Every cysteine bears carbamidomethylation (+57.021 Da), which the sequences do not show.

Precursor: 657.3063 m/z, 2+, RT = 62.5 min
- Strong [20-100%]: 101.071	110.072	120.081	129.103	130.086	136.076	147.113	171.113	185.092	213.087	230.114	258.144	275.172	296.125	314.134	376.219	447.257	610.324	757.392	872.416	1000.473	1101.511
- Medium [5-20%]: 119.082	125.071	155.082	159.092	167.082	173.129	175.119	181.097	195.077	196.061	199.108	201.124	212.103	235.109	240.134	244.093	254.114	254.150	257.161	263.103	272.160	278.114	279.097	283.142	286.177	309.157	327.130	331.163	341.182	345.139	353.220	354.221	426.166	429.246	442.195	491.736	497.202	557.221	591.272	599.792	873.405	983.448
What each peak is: immonium Q = 101.071 | immonium F = 120.081 | y1-H2O = 129.103 | y1-NH3 = 130.086 | immonium Y = 136.076 | y1 = 147.113 | PT-CO internal = 171.113 | PT-H2O internal = 181.097 | a2 = 185.092 | b2-H2O = 195.077 | PT internal = 199.108 | TQ-H2O internal = 212.103 | b2 = 213.087 | TQ internal = 230.114 | YA internal = 235.109 | QD internal = 244.093 | y2-H2O = 257.161 | y2-NH3 = 258.144 | DF internal = 263.103 | y2 = 275.172 | b3-H2O = 296.125 | b3 = 314.134 | TQD-H2O internal = 327.130 | TQD internal = 345.139 | y3 = 376.219 | DFY internal = 426.166 | y4-H2O = 429.246 | b4 = 442.195 | y4 = 447.257 | y8-H2O++ = 491.736 | DFYA internal = 497.202 | b5 = 557.221 | y10-NH3++ = 591.272 | y10++ = 599.792 | y5 = 610.324 | y6 = 757.392 | y7 = 872.416 | y8-NH3 = 983.448 | y8 = 1000.473
Possible peptides: {"DPTQDFYATQK": "almost certain, 99%"}
Molecular formula: C58H84N14O21
Theoretical neutral mass: 1312.5935 Da
Matched intensity: 77%
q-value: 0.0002
From protein: Endoplasmin homolog (enpl-1, Q22235)
Location: 649-659

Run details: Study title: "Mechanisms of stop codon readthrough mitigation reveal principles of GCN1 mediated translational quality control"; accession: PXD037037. Species in the dataset: Caenorhabditis elegans and Homo sapiens. Cleavage enzyme: trypsin. Precursors were fragmented using HCD; instrument: Q Exactive HF.